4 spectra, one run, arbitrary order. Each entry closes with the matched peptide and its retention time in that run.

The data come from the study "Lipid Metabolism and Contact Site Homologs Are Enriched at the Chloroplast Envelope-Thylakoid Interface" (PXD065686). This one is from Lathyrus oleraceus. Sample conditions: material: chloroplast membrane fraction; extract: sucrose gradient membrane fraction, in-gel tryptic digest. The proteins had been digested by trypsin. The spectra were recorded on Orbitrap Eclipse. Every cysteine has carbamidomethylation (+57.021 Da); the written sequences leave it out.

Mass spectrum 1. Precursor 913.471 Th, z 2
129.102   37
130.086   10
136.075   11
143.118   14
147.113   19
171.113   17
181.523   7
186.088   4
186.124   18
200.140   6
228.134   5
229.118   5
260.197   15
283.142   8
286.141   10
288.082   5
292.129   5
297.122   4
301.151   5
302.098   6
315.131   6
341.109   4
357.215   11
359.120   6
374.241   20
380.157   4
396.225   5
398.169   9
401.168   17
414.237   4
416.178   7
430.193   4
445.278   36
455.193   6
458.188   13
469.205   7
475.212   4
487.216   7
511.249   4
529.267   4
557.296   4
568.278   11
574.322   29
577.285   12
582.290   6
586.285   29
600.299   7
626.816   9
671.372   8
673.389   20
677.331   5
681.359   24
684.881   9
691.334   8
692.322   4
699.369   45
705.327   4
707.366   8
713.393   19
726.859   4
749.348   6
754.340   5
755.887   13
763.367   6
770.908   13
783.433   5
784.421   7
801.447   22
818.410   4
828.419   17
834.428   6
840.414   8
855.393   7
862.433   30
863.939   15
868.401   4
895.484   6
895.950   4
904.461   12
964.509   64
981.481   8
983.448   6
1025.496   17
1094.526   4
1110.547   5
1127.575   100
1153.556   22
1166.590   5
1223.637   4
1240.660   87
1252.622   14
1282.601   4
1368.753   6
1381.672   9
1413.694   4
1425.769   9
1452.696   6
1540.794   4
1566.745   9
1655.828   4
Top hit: VADDGKLYYQVEANIK
Estimated confidence: confident, 99%
Peak labels: y1-H2O at 129.10; y1-NH3 at 130.09; Y immonium at 136.08; a2 at 143.12; y1 at 147.11; b2 at 171.11; int. AN at 186.09; int. GK at 186.12; int. QV-CO at 200.14; int. QV at 228.13; int. VE at 229.12; y2 at 260.20; b3 at 286.14; int. DDG at 288.08; int. YQ at 292.13; int. EAN-H2O at 297.12; int. DGK at 301.15; int. ADD at 302.10; int. EAN at 315.13; y3-NH3 at 357.22; int. ADDG at 359.12; y3 at 374.24; b4 at 401.17; int. DGKL at 414.24; int. DDGK at 416.18; a5 at 430.19; y4 at 445.28; int. YYQ at 455.19; b5 at 458.19; y5-NH3 at 557.30; b6-H2O at 568.28; y5 at 574.32; b10++ at 577.29; b6 at 586.29; b11++ at 626.82; a7 at 671.37; y6 at 673.39; b7-H2O at 681.36; y11++ at 684.88; b12++ at 691.33; b7 at 699.37; y12++ at 713.39; b13++ at 726.86; y13++ at 770.91; y7-H2O at 783.43; y7-NH3 at 784.42; y7 at 801.45; y14++ at 828.42; b15++ at 840.41; b8 at 862.43; y15++ at 863.94; parent-H2O++ at 904.46; y8 at 964.51; b9 at 1025.50; y9-NH3 at 1110.55; y9 at 1127.58; b10 at 1153.56; y10-NH3 at 1223.64; y10 at 1240.66; b11 at 1252.62; y11 at 1368.75; b12 at 1381.67; y12 at 1425.77; b13 at 1452.70; y13 at 1540.79; b14 at 1566.75; y14 at 1655.83
RT (min): 62.0

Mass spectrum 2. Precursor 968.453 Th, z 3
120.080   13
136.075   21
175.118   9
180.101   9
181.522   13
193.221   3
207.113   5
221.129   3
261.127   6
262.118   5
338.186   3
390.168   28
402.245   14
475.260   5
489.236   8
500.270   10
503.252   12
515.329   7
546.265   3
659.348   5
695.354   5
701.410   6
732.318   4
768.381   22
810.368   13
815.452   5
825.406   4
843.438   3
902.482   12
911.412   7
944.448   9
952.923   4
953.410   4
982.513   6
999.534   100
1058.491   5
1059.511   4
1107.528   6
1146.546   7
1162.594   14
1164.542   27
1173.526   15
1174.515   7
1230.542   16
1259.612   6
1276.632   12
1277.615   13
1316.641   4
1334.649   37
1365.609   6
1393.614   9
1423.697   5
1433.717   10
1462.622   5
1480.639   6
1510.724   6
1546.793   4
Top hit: FREYVDTFDGYSFNYPSNWIQVR
Estimated confidence: confident, 99%
Peak labels: F immonium at 120.08; Y immonium at 136.08; y1 at 175.12; int. FN at 262.12; y3 at 402.25; y8++ at 500.27; y4 at 515.33; b5 at 695.35; y5 at 701.41; b12-NH3++ at 732.32; b6 at 810.37; y6 at 815.45; y7 at 902.48; b7 at 911.41; b15++ at 952.92; y8-NH3 at 982.51; y8 at 999.53; b8 at 1058.49; y9 at 1162.59; b9 at 1173.53; b10 at 1230.54; y10-NH3 at 1259.61; y10 at 1276.63; a11 at 1365.61; b11 at 1393.61; y11 at 1423.70; b12-H2O at 1462.62; b12 at 1480.64; y12 at 1510.72
RT (min): 99.2

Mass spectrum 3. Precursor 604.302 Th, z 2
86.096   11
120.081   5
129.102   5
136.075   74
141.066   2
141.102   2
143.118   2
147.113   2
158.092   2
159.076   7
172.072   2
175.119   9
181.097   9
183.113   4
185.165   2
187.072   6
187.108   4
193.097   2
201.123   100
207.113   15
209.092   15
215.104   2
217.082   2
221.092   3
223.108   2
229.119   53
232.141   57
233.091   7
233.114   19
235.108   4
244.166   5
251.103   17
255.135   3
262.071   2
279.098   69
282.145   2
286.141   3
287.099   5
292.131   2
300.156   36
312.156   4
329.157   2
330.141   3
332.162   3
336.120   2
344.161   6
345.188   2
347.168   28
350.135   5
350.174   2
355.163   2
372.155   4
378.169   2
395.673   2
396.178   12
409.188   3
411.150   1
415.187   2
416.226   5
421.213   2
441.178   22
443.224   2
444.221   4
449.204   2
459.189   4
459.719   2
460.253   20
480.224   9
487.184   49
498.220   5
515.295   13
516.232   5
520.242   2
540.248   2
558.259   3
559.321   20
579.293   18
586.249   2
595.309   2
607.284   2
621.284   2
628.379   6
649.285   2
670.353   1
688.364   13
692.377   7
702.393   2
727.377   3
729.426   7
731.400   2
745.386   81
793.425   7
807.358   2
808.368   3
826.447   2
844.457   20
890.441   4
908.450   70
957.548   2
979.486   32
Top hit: DAIDTIVASM(ox)R
Estimated confidence: confident, 99%
Peak labels: L/I immonium at 86.10; y1-NH3 at 158.09; a2 at 159.08; y1 at 175.12; b2 at 187.07; b3-H2O at 282.15; b3 at 300.16; y3-CH4SO at 345.19; y3 at 409.19; b4 at 415.19; y4-CH4SO at 416.23; y4 at 480.22; b5-H2O at 498.22; y5-CH4SO at 515.30; b5 at 516.23; y5 at 579.29; y6-CH4SO at 628.38; y6 at 692.38; y7-CH4SO at 729.43; y7 at 793.43; y8-CH4SO at 844.46; y8-H2O at 890.44; y8 at 908.45
RT (min): 58.6

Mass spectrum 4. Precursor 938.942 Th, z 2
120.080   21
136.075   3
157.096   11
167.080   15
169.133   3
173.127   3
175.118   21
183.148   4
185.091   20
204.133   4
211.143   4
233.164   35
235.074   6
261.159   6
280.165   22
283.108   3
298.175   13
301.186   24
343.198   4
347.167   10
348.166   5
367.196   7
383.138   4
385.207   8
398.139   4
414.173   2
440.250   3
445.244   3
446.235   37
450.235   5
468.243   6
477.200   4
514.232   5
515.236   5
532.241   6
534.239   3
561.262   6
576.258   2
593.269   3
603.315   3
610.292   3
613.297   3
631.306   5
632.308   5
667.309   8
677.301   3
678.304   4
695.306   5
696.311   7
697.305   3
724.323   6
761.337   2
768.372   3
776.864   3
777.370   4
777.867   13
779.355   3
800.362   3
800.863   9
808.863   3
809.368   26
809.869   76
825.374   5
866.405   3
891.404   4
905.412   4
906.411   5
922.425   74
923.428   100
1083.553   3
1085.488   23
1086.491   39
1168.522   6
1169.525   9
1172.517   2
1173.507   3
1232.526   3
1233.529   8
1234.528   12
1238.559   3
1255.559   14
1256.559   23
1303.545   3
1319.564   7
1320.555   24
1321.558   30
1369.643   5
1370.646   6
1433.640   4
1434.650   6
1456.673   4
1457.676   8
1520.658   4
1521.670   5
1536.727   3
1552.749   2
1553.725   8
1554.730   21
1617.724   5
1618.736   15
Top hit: FIPSLSM(ox)YPTYDVGDR
Estimated confidence: confident, 99%
Peak labels: F immonium at 120.08; Y immonium at 136.08; y1 at 175.12; a2 at 233.16; b2 at 261.16; int. IPS-H2O at 280.17; int. IPS at 298.18; y3 at 347.17; int. PSLS at 385.21; int. SM(ox)Y at 398.14; b4 at 445.24; y4 at 446.24; int. PTYD at 477.20; int. PSLSM(ox) at 532.24; y9-H2O++ at 534.24; y5 at 561.26; int. PSLSM(ox)Y at 695.31; y6 at 724.32; y14-CH4SO++ at 776.86; y14-CH4SO++ M+1 at 777.37; y14-NH3++ at 800.36; y14++ at 808.86; y7 at 825.37; y8 at 922.43; y9 at 1085.49; y10-CH4SO at 1168.52; y10 at 1232.53; y11-CH4SO at 1255.56; y11 at 1319.56
RT (min): 80.4